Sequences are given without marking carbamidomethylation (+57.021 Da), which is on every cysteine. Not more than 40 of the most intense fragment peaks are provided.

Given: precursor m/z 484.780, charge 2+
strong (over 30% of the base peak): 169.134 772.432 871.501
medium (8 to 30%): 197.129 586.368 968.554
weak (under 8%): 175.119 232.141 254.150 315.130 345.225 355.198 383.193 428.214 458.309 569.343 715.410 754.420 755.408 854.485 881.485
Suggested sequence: PVGEQLLGR
Reliability: 99%
Also possible: n/a
Modifications: none
Chemical formula: C42H73N13O13
Monoisotopic mass: 967.5451 Da
Matched intensity: 98%
Bonds covered: 8 of 8
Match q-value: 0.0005
Measured neutral mass: 967.545 Da
Cleavage: one end was not made by the enzyme
Ion assignments: y7+ (772.43), y8+ (871.50), a2+ (169.13), precursor+ (968.55), y5+ (586.37), b2+ (197.13), y6+ (715.41), y4+ (458.31), y3+ (345.23), internal GEQ (315.13), y2+ (232.14), y7-NH3+ (755.41), b3+ (254.15), internal GEQL (428.21), y1+ (175.12), b4+ (383.19), y5-NH3+ (569.34), y7-H2O+ (754.42), a4+ (355.20)

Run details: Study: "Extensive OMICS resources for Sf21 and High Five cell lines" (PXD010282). The study's record names Spodoptera frugiperda and Trichoplusia ni. Experimental condition: strain: High Five; material: cells; extract: tryptic peptides, high pH reversed-phase prefractionated; method: MaxQuant Andromeda peak list, HCD FTMS. Protein cleavage by trypsin. The software merged each recognised isotope cluster into one peak at charge 1.